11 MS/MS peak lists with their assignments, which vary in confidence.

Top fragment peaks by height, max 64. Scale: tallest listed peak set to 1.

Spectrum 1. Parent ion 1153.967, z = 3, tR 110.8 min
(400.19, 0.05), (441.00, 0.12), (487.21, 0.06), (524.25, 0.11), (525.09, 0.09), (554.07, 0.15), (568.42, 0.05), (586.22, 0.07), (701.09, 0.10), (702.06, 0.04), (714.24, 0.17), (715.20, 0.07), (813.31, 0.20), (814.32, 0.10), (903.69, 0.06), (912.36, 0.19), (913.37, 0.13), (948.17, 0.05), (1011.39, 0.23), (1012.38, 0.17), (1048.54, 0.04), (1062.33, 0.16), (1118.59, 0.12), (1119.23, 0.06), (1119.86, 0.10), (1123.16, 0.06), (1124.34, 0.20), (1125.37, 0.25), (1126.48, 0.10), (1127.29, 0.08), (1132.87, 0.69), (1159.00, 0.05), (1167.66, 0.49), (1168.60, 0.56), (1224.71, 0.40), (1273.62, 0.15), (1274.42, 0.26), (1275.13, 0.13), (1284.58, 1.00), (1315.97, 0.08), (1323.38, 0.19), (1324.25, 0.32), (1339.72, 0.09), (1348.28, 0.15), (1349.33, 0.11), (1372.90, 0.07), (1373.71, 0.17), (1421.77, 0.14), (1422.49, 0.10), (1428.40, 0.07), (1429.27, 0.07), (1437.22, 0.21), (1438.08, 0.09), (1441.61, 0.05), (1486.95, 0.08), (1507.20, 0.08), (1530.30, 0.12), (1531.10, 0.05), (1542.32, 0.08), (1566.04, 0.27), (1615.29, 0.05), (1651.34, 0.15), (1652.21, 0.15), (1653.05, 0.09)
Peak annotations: 524.25 -> y7^2; 1167.66 -> y19^2; 1273.62 -> y21^2 +VI; 1323.38 -> y22^2 +V; 1372.90 -> y23^2 +V; 1437.22 -> y24^2 +Q; 400.19 -> b2 +[+229.1629]-VA; 487.21 -> b3 +S; 586.22 -> b4 +V; 714.24 -> b5 +Q; 813.31 -> b6 +V; 912.36 -> b7 +V; 1011.39 -> b8 +V; 1284.58 -> b22^2; 1274.42 -> y9-NH3; 1275.13 -> b22-H2O^2; 1339.72 -> b23-H2O^2; 715.20 -> b5+i; 814.32 -> b6+i; 913.37 -> b7+i; 1012.38 -> b8+i
Leading candidate: [+229.1629]-VASVQVVVIPC[+57.0215]GITNALSEEDREALMAK[+229.1629] with an M+2 precursor - 75% / [+229.1629]-VASVQVVVIPC[+57.0215]GITN[+0.9840]ALSEEDREALMAK[+229.1629] with an M+1 precursor - 10%
Either deamidation, or the instrument picked a heavier isotope.
Protein match: Bifunctional glutamate/proline--tRNA ligase (Eprs1, Q8CGC7); Observed mass: 3458.879 Da (M+2 peak)

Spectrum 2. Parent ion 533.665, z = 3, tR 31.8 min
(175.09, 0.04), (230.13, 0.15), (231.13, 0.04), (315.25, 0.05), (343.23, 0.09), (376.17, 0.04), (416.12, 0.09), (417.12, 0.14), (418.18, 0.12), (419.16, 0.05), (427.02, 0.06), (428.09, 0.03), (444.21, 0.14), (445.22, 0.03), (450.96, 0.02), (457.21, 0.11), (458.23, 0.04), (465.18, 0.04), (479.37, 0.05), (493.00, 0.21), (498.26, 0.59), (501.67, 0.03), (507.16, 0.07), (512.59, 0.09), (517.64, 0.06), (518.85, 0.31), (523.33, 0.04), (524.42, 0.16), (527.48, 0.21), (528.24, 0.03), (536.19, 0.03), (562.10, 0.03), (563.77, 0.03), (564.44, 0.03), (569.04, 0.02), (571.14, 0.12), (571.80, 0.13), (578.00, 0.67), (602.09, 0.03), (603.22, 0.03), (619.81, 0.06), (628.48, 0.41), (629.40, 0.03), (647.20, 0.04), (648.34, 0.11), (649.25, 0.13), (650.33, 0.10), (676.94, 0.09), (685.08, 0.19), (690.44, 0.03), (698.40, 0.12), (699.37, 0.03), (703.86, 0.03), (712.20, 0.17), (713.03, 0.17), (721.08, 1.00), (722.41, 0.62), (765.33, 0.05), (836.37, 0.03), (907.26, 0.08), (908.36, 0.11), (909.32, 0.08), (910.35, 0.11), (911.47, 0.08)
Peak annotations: 175.09 -> y1 +R; 444.21 -> y4 +PTA; 450.96 -> y6^2 +VK[+229.1629]; 479.37 -> y7^2 +G; 571.80 -> y9^2 +PS; 628.48 -> y10^2 +N; 343.23 -> b1 +[+229.1629]-I; 457.21 -> b2 +N; 698.40 -> b5 +PSG; 578.00 -> b7^2 +VK[+229.1629]; 676.94 -> b9^2 +PT; 315.25 -> a1; 527.48 -> parent-H2O^3; 445.22 -> y4+i; 458.23 -> b2+i; 699.37 -> b5+i
Leading candidate: [+229.1629]-INPSGVK[+229.1629]PTAR with an M+1 precursor - 99%
Cleavages seen: 7 of 10; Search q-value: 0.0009; Protein match: Kelch domain-containing protein 4 (Klhdc4, Q921I2); Observed mass: 1597.973 Da (M+1 peak); Stretches of unproven order: P3-S4, V6-K7, P8-T9

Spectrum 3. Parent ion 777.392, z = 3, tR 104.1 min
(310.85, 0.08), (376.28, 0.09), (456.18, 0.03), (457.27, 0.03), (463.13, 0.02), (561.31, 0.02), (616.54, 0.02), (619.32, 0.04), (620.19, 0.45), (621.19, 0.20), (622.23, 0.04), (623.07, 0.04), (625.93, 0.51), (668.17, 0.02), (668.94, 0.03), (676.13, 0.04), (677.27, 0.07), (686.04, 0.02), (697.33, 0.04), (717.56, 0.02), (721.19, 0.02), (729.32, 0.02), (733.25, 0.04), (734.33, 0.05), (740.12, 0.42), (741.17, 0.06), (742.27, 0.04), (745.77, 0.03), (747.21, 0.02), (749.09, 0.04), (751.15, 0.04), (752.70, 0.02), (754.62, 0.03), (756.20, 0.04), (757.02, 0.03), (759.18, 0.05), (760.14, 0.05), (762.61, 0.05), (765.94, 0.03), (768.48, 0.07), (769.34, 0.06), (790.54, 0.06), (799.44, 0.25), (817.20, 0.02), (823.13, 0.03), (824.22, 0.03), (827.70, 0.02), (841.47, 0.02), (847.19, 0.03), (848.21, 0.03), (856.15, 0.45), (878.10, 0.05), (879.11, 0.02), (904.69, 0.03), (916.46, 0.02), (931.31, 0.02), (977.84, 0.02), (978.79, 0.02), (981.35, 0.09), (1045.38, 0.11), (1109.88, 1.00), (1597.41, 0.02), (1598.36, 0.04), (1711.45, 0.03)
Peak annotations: 376.28 -> y1 +K[+229.1629]; 620.19 -> y3 +PF; 310.85 -> y3^2; 754.62 -> y11^2; 561.31 -> b3 +[+229.1629]-ALF; 1109.88 -> b8; 677.27 -> b10^2 +DE; 799.44 -> b12^2 +ED; 856.15 -> b13^2 +L; 621.19 -> y3+i
Leading candidate: [+229.1629]-ALFDFN[+0.9840]GNDEEDLPFK[+229.1629] - 50% / [+229.1629]-ALFDFNGN[+0.9840]DEEDLPFK[+229.1629] - 45%
Positional isomers that this scan does not fully resolve.
Protein match: Adapter molecule crk (Crk, Q64010); Observed mass: 2329.154 Da

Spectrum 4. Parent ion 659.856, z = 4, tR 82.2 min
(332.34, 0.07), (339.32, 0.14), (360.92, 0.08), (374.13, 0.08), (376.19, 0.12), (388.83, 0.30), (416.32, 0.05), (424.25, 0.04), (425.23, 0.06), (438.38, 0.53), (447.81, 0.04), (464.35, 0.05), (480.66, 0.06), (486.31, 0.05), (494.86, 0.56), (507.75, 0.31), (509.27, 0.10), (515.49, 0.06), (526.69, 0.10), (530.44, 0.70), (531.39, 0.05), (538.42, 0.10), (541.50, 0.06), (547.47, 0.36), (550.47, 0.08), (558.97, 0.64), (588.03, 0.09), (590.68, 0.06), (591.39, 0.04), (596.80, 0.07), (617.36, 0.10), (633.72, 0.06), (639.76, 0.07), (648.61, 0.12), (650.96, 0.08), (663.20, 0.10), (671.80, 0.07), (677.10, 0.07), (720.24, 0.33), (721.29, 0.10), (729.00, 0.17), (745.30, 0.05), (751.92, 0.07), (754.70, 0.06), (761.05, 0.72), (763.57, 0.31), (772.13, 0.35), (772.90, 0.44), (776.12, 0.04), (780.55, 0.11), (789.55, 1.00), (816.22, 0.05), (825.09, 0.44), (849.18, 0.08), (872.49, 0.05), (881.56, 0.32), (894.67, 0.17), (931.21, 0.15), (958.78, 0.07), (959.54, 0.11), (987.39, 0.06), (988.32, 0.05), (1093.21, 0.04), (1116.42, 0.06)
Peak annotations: 376.19 -> y1 +K[+229.1629]; 720.24 -> y5; 547.47 -> y8^2 +PFE; 648.61 -> y10^2 +DS; 761.05 -> y12^2 +PQ; 789.55 -> y13^2 +G; 825.09 -> y14^2 +A; 881.56 -> y15^2 +I; 931.21 -> y16^2 +V; 339.32 -> b3^2 +[+229.1629]-YFH; 388.83 -> b4^2 +V; 438.38 -> b5^2 +V; 494.86 -> b6^2 +I; 530.44 -> b7^2 +A; 558.97 -> b8^2 +G; 729.00 -> b11^2 +PQD; 772.90 -> b12^2 +S; 894.67 -> b14^2 +PF; 780.55 -> y13-H2O^2; 763.57 -> b12-H2O^2; 663.20 -> y4 or b10-NH3^2; 721.29 -> y5+i
Leading candidate: [+229.1629]-YFHVVIAGPQDSPFEGGT[-18.0106]FK[+229.1629] - 85%
Cleavages seen: 12 of 19; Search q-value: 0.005; Protein match: Ubiquitin-conjugating enzyme E2 N (Ube2n, P61089); Observed mass: 2635.395 Da; Stretches of unproven order: Y1-H3, P9-Q10, P13-F14, G16-F19

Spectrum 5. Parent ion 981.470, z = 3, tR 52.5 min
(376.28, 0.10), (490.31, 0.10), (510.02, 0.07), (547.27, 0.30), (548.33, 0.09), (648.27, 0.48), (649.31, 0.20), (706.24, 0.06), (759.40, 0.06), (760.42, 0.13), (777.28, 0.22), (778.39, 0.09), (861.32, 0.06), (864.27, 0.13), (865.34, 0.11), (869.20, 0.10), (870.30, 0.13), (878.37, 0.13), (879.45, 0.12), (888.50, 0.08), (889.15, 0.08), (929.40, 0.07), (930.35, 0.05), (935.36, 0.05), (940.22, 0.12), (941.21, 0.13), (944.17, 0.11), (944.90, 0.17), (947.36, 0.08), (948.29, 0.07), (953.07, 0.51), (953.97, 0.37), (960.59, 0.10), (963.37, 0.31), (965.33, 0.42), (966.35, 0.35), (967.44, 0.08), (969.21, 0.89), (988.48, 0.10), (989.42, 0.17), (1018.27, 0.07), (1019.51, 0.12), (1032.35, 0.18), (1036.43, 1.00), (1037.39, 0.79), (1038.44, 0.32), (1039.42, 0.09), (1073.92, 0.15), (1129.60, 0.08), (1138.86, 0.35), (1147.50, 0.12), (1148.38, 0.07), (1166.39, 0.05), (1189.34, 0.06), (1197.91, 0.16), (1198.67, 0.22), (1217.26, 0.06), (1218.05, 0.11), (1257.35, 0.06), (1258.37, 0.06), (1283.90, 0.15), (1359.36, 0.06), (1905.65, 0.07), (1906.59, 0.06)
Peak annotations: 376.28 -> y1 +K[+229.1629]; 490.31 -> y2 +N; 547.27 -> y3 +G; 648.27 -> y4 +T; 777.28 -> y5 +E; 878.37 -> y6 +T; 965.33 -> y7 +S; 1036.43 -> y8 +A; 953.07 -> y16^2; 988.48 -> y17^2 +A; 760.42 -> b12^2; 889.15 -> b15^2 +ADA; 1905.65 -> b16 +E; 989.42 -> b17^2 +A; 1032.35 -> b18^2 +S; 1197.91 -> b21^2 +TET; 1283.90 -> b23^2 +GN; 759.40 -> y5-H2O; 861.32 -> y6-NH3; 947.36 -> y7-H2O; 1073.92 -> b19-H2O^2; 1138.86 -> b20-H2O^2; 1019.51 -> y8-NH3 or b8-H2O; 1147.50 -> b20^2 or y9-H2O; 548.33 -> y3+i; 649.31 -> y4+i; 778.39 -> y5+i; 1906.59 -> b16+i
Leading candidate: [+229.1629]-SC[+57.0215]TQ[+0.9840]SATAPQQEADAEASTETGNK[+229.1629] with an M+1 precursor - 75% / [+229.1629]-SC[+57.0215]TQSATAPQQEADAEASTETGN[+0.9840]K[+229.1629] with an M+1 precursor - 10%
Protein match: Protein kinase C binding protein 1 (Zmynd8, Q80Y82); Observed mass: 2941.388 Da (M+1 peak)

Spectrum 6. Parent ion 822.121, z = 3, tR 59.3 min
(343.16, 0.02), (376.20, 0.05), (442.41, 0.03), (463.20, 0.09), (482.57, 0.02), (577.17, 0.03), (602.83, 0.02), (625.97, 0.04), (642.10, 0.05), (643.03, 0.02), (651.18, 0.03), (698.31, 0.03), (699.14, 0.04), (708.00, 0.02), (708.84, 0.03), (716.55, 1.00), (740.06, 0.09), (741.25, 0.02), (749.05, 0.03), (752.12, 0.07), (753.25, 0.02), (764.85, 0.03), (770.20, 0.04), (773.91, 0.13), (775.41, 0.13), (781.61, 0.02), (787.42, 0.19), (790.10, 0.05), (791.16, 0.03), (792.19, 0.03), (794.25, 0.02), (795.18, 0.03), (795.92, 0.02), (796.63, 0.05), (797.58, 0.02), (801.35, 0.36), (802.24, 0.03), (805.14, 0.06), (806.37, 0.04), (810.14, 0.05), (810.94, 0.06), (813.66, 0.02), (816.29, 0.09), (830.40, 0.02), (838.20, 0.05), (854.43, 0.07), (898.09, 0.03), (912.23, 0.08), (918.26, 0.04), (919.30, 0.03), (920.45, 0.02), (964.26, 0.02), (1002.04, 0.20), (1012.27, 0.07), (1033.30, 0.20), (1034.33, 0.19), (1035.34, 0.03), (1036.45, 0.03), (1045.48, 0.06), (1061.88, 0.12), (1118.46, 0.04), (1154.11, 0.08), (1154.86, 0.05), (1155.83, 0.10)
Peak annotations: 376.20 -> y1 +K[+229.1629]; 463.20 -> y2 +S; 577.17 -> y3 +N; 716.55 -> y11^2; 773.91 -> y12^2 +N[+0.9840]; 830.40 -> y13^2 +L; 912.23 -> y14^2 +Y; 1061.88 -> y17^2 +VAE; 343.16 -> b1 +[+229.1629]-I; 642.10 -> b4 +VAE; 918.26 -> b6 +YL; 1033.30 -> b7 +N[+0.9840]; 708.84 -> b11^2; 787.42 -> b5-H2O; 816.29 -> parent-H2O^3; 643.03 -> b4+i
Leading candidate: [+229.1629]-IVAEYLN[+0.9840]GAVREENVNSK[+229.1629] - 98%
Cleavages seen: 9 of 17; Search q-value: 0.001; Protein match: Large ribosomal subunit protein mL43 (Mrpl43, Q99N89); Observed mass: 2463.341 Da; Stretches of unproven order: V2-E4, G8-R11, E12-V15

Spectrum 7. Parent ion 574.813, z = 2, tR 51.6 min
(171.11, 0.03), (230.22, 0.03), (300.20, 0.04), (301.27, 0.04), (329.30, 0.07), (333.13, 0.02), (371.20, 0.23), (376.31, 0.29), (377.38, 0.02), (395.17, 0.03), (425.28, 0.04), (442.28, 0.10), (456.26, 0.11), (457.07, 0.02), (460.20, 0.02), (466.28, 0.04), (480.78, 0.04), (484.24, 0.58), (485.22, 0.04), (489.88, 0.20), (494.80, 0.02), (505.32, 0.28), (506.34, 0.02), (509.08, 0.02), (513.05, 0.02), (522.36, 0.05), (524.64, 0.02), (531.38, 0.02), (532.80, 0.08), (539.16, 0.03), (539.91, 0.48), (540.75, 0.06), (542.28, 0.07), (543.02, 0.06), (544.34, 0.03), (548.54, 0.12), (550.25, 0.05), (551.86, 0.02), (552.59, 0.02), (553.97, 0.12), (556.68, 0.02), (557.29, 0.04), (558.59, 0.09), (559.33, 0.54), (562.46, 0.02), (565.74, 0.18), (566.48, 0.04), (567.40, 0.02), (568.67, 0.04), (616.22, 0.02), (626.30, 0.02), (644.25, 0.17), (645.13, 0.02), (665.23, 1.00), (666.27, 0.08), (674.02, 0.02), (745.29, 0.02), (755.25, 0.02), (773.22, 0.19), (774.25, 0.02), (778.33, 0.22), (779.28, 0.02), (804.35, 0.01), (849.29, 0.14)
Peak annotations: 376.31 -> y1 +K[+229.1629]; 505.32 -> y2 +E; 665.23 -> y3 +C[+57.0215]; 778.33 -> y4 +I; 849.29 -> y5 +A; 425.28 -> y5^2; 489.88 -> y6^2 +E; 171.11 -> b2 +GL; 300.20 -> b3 +E; 371.20 -> b4 +A; 484.24 -> b5 +I; 644.25 -> b6 +C[+57.0215]; 773.22 -> b7 +E; 466.28 -> b5-H2O; 456.26 -> a5; 616.22 -> a6; 565.74 -> parent-H2O^2; 377.38 -> y1+i; 485.22 -> b5+i; 506.34 -> y2+i; 645.13 -> b6+i; 666.27 -> y3+i; 774.25 -> b7+i; 779.28 -> y4+i
Leading candidate: GLEAIC[+57.0215]EK[+229.1629] - 99%
Cleavages seen: 6 of 7; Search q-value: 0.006; Protein match: Delta(24)-sterol reductase (Dhcr24, Q8VCH6); Observed mass: 1147.611 Da; Stretches of unproven order: G1-L2

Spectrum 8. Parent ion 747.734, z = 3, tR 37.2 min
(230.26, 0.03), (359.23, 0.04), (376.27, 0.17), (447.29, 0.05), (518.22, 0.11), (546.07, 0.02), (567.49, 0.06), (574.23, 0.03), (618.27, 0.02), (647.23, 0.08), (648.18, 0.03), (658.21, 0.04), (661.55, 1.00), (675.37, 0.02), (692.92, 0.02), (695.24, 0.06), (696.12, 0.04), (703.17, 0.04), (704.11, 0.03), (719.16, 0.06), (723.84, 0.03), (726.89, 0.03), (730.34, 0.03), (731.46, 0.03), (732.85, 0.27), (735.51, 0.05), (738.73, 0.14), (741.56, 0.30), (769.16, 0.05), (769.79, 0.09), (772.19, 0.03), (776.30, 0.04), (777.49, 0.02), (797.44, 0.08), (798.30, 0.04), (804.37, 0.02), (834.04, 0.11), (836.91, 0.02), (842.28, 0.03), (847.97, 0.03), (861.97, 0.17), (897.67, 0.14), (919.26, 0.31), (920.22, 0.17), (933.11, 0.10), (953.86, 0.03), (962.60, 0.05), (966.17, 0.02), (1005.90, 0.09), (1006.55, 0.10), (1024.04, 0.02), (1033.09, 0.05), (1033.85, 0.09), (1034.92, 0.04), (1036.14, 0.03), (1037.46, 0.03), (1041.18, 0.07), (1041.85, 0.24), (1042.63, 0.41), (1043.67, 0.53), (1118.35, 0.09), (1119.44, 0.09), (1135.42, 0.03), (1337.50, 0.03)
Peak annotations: 376.27 -> y1 +K[+229.1629]; 447.29 -> y2 +A; 518.22 -> y3 +A; 647.23 -> y4 +E; 776.30 -> y5 +E; 661.55 -> y8^2 +STK[+229.1629]; 769.79 -> y10^2 +TD; 834.04 -> y11^2 +E; 962.60 -> y13^2 +QE; 574.23 -> b3 +[+229.1629]-SQE; 703.17 -> b4 +E; 804.37 -> b5 +T; 919.26 -> b6 +D; 1006.55 -> b7 +S; 732.85 -> b9^2 +TK[+229.1629]; 797.44 -> b10^2 +E; 861.97 -> b11^2 +E; 897.67 -> b12^2 +A; 933.11 -> b13^2 +A; 359.23 -> y1-NH3; 741.56 -> parent-H2O^3; 648.18 -> y4+i; 777.49 -> y5+i; 920.22 -> b6+i
Leading candidate: [+229.1629]-SQEETDSTK[+229.1629]EEAAK[+229.1629] with an M+1 precursor - 99%
Cleavages seen: 11 of 13; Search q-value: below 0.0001; Protein match: Secretogranin-3 (Scg3, P47867); Observed mass: 2240.180 Da (M+1 peak); Stretches of unproven order: Q2-E3, T8-K9

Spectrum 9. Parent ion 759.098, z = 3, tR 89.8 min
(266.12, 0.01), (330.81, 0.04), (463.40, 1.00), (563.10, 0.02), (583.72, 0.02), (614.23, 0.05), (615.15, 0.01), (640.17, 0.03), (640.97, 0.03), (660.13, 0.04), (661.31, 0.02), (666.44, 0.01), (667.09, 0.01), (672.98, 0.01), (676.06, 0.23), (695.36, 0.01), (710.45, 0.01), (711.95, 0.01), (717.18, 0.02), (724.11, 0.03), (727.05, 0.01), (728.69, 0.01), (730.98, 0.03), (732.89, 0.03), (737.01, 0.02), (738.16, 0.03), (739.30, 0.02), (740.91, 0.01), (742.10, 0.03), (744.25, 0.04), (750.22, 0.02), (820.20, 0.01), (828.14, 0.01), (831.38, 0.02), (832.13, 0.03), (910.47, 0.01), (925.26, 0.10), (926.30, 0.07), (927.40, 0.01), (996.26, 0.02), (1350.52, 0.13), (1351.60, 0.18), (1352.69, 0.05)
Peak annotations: 563.10 -> y5; 660.13 -> y6 +P; 925.26 -> y9 +PPA; 463.40 -> y9^2; 996.26 -> y10 +A; 831.38 -> y16^2; 614.23 -> b4; 640.17 -> b10^2; 1350.52 -> b11 +A; 676.06 -> b11^2; 724.11 -> b12^2 +P; 615.15 -> b4+i; 661.31 -> y6+i; 926.30 -> y9+i
Leading candidate: [+229.1629]-VTLAPPWN[+0.9840]GLAPPAPPPPPR - 80%
Observed mass: 2274.272 Da

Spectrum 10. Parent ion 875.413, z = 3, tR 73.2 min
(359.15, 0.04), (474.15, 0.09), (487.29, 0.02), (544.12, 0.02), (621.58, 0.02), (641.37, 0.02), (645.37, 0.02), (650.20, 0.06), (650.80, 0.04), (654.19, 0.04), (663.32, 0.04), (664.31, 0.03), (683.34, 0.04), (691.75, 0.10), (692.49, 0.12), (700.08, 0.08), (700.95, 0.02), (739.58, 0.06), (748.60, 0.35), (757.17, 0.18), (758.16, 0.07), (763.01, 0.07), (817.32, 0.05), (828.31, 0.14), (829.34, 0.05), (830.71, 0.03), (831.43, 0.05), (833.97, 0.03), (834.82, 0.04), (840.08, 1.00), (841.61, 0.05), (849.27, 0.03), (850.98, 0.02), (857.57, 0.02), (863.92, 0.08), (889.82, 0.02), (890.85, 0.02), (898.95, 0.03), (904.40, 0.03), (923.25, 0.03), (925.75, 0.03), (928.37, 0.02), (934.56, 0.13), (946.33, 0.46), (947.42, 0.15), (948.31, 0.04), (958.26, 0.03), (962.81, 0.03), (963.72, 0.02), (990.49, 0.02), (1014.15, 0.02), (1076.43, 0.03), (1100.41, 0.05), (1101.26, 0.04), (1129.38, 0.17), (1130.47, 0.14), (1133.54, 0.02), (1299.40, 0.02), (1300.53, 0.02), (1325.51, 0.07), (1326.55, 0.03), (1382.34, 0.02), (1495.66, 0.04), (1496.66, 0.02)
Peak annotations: 359.15 -> y3 +PSR; 474.15 -> y4 +D; 700.08 -> y6 +PE; 757.17 -> y7 +G; 828.31 -> y8 +A; 1129.38 -> y11 +N[+0.9840]GE; 621.58 -> y12^2 +L; 1299.40 -> y13 +G; 650.20 -> y13^2; 840.08 -> y17^2; 904.40 -> y18^2 +E; 990.49 -> y20^2 +GD; 487.29 -> b3 +[+229.1629]-SGI; 544.12 -> b4 +G; 645.37 -> b5 +T; 817.32 -> b7 +GD; 946.33 -> b8 +E; 1100.41 -> b10 +PG; 1325.51 -> b12 +PQ; 663.32 -> b12^2; 691.75 -> b13^2 +G; 1495.66 -> b14 +L; 748.60 -> b14^2; 898.95 -> b17^2 +N[+0.9840]GE; 934.56 -> b18^2 +A; 962.81 -> b19^2 +G; 928.37 -> b8-H2O; 654.19 -> b12-H2O^2; 700.95 -> y6+i; 758.16 -> y7+i; 829.34 -> y8+i; 947.42 -> b8+i; 1101.26 -> b10+i; 1130.47 -> y11+i; 1300.53 -> y13+i; 1326.55 -> b12+i; 1496.66 -> b14+i
Leading candidate: [+229.1629]-SGIGTGDEPGPQGLN[+0.9840]GEAGPEDPSR - 85%
Cleavages seen: 14 of 24; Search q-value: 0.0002; Protein match: Protein phosphatase 1G (Ppm1g, Q61074); Observed mass: 2623.217 Da; Stretches of unproven order: S1-I3, G6-D7, P9-G10, P11-Q12, N15-E17, P20-E21, P23-R25

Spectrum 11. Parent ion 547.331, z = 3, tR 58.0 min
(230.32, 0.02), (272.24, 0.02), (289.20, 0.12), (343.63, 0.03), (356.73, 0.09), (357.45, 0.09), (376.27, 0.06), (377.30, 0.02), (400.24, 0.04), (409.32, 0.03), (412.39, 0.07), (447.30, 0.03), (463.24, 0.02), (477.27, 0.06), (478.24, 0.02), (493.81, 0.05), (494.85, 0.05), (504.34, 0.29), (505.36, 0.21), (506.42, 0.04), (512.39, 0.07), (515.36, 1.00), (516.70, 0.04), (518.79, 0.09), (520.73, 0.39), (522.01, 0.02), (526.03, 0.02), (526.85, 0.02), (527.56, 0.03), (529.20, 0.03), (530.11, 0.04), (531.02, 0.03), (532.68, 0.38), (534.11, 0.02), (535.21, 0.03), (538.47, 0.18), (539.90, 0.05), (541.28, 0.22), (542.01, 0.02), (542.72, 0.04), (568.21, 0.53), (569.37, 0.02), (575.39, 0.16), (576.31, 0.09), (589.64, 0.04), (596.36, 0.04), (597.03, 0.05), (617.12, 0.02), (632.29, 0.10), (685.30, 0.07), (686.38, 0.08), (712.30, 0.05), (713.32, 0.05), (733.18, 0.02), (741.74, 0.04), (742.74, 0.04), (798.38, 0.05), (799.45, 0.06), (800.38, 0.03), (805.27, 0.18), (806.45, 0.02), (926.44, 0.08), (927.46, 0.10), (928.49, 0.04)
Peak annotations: 376.27 -> y1 +K[+229.1629]; 447.30 -> y2 +A; 504.34 -> y3 +G; 575.39 -> y4 +A; 356.73 -> y5^2 +H; 477.27 -> y7^2 +IQ; 532.68 -> b7^2; 568.21 -> b8^2 +A; 596.36 -> b9^2 +G; 632.29 -> b10^2 +A
Leading candidate: [+229.1629]-DNLLIQHAGAK[+229.1629] with an M+2 precursor - 85% / [+229.1629]-DN[+0.9840]LLIQHAGAK[+229.1629] with an M+1 precursor - 10%
Either deamidation, or the instrument picked a heavier isotope.
Cleavages seen: 6 of 10; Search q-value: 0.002; Protein match: Rho guanine nucleotide exchange factor 10-like protein (Arhgef10l, A2AWP8); Observed mass: 1638.971 Da (M+2 peak); Stretches of unproven order: D1-L4, I5-Q6

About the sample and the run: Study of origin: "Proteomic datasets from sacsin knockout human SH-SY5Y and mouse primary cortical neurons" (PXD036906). The material is from Mus musculus. The study asks how loss of sacsin, the protein mutated in the inherited cerebellar ataxia ARSACS, causes cellular deficits. Sacsin knockout and wild type human SH-SY5Y cells and mouse primary cortical neurons were profiled by proteome, phosphoproteome, kinome and surfaceome analyses. The single run here is a TMT-multiplexed primary neuron proteome search result that combines both genotypes. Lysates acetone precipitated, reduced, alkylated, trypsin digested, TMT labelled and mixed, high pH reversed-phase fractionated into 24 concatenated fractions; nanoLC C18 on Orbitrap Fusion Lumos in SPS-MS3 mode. The protease used was trypsin. Fragment ions were generated by CID. Low-resolution MS/MS; allow 0.5 m/z on fragment masses.